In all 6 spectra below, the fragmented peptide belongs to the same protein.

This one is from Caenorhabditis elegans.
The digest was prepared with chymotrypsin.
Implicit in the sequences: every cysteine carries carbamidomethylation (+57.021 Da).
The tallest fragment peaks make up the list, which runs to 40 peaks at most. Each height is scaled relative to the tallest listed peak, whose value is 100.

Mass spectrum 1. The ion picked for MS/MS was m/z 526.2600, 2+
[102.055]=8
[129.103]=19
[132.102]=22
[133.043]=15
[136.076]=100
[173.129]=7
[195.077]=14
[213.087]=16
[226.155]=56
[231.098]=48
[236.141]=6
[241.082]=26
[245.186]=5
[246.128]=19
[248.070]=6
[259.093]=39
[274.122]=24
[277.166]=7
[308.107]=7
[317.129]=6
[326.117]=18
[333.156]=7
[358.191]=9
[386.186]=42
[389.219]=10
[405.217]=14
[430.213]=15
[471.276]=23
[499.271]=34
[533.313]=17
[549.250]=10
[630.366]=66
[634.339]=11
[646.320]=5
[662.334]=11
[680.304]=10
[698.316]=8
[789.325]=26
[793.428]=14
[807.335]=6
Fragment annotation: y1 (132.102), y2 (245.186), y3 (405.217), y4 (533.313), y5 (630.366), y6 (793.428), b2 (259.093), b6 (807.335), b2-H2O (241.082), b6-H2O (789.325), a1 (102.055), a2 (231.098), PK internal (226.155), CL-CO internal (246.128), CL internal (274.122), PKC internal (386.186), YPK internal (389.219), PKCL internal (499.271), YPKC internal (549.250), imm C(cam) (133.043), imm Y (136.076)
Peptide call: EEYPKCLL
Estimated confidence: confident

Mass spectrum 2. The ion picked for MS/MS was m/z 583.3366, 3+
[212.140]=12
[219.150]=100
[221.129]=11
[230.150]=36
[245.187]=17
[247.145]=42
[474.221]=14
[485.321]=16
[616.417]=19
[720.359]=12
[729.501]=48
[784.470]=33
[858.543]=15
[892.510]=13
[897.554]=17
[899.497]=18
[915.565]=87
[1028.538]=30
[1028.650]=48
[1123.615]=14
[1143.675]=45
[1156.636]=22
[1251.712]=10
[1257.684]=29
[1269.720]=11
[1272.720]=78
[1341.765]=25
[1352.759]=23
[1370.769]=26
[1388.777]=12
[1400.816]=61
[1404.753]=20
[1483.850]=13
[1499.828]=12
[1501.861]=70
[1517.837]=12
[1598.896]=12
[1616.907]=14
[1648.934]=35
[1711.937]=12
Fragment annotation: y2 (245.187), y5 (616.417), y6 (729.501), y7 (858.543), y8 (915.565), y9 (1028.650), y10 (1143.675), y11 (1272.720), y12 (1400.816), y13 (1501.861), y14 (1648.934), b2 (247.145), b6 (720.359), b14 (1616.907), y8-H2O (897.554), y13-H2O (1483.850), b14-H2O (1598.896), a2 (219.150), TK-H2O internal (212.140), TK internal (230.150), TKED internal (474.221), IRSK internal (485.321)
Peptide call: VFTKEDLGEIRSKLL
Estimated confidence: confident

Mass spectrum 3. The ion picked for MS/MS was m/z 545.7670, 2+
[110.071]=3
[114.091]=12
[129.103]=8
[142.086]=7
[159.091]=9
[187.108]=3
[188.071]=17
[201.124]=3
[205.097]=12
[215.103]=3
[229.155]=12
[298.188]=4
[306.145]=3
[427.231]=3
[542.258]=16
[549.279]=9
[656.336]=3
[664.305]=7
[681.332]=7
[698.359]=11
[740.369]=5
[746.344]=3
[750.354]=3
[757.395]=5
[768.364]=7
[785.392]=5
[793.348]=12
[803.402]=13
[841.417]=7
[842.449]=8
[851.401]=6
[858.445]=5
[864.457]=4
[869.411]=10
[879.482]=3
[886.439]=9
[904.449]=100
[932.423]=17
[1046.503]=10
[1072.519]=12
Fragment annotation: y1 (205.097), y2 (306.145), y4 (549.279), y5 (664.305), y6 (793.348), b1 (142.086), b2 (298.188), b3 (427.231), b4 (542.258), b5 (698.359), b6 (785.392), b7 (886.439), y7-NH3 (932.423), b5-NH3 (681.332), b6-NH3 (768.364), b7-NH3 (869.411), a1 (114.091), a6 (757.395), a7 (858.445), imm W (159.091)
Peptide call: [+42.0106]-VREDRSTW
Estimated confidence: confident

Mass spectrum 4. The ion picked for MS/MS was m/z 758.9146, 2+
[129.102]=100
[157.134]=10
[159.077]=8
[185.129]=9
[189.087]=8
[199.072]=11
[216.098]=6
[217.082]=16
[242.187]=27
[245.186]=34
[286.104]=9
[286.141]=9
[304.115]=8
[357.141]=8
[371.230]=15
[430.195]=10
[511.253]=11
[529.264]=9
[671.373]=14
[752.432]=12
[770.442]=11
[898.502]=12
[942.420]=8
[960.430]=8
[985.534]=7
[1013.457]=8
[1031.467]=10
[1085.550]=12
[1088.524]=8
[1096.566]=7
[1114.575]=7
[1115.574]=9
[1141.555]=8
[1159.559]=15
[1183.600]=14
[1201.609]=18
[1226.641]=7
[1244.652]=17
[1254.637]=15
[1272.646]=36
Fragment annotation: y2 (245.186), b2 (242.187), b3 (371.230), b6 (671.373), b7 (770.442), b9 (898.502), b10 (985.534), b11 (1114.575), b12 (1201.609), b13 (1272.646), b7-H2O (752.432), b11-H2O (1096.566), b12-H2O (1183.600), b13-H2O (1254.637), a13 (1244.652), GAS internal (216.098), SES-H2O internal (286.104), SES internal (304.115), KEGD internal (430.195), b11 13C (1115.574)
Peptide call: IKEGDKVGASESALL
Estimated confidence: confident

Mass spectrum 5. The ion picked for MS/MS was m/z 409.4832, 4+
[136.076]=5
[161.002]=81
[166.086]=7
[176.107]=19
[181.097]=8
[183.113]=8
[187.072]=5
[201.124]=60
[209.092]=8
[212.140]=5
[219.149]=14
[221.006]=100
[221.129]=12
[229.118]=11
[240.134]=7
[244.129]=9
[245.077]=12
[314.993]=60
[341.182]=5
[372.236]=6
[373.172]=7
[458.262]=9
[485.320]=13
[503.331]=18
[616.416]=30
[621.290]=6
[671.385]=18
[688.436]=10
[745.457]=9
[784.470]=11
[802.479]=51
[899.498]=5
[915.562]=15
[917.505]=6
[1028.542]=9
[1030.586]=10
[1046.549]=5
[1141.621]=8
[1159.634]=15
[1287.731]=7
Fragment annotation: y4 (503.331), y5 (616.416), y6 (745.457), y7 (802.479), y8 (915.562), y9 (1030.586), y10 (1159.634), y11 (1287.731), y4-H2O (485.320), y7-H2O (784.470), y10-H2O (1141.621), a2 (219.149), RSK internal (372.236), KED internal (373.172)
Peptide call: VFTKEDLGEIRSKL
Estimated confidence: confident

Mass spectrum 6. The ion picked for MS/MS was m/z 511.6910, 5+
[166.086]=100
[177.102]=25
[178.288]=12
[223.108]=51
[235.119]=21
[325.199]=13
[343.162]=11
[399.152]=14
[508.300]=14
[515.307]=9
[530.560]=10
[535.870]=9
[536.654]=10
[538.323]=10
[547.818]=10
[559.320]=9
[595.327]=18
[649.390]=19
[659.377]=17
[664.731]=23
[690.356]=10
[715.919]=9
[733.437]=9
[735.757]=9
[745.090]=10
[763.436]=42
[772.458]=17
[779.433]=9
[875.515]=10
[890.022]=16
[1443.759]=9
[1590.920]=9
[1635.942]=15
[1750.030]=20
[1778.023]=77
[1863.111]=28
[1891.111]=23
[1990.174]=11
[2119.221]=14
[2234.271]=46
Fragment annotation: y1 (166.086), y2 (223.108), b6 (649.390), b6^2+ (325.199), b7 (763.436), b11^2+ (595.327), b12^2+ (659.377), b13^2+ (715.919), b14^2+ (772.458), b14^3+ (515.307), b16 (1778.023), b17 (1891.111), b18 (1990.174), b19 (2119.221), b20^3+ (745.090), a16 (1750.030), a17 (1863.111), PH internal (235.119), VEN internal (343.162), PHIVEN internal (690.356)
Peptide call: RGHLGKNPSLEKLLPHIVENVGF
Estimated confidence: confident

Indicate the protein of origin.
Large ribosomal subunit protein uL10 (rplp-0, Q93572).

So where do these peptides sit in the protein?
VREDRSTW (2-9), EEYPKCLL (22-29), RGHLGKNPSLEKLLPHIVENVGF (66-88), VFTKEDLGEIRSKL (89-102), VFTKEDLGEIRSKLL (89-103), IKEGDKVGASESALL (161-175).

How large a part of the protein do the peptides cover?
69 of 312 residues, which is 22%.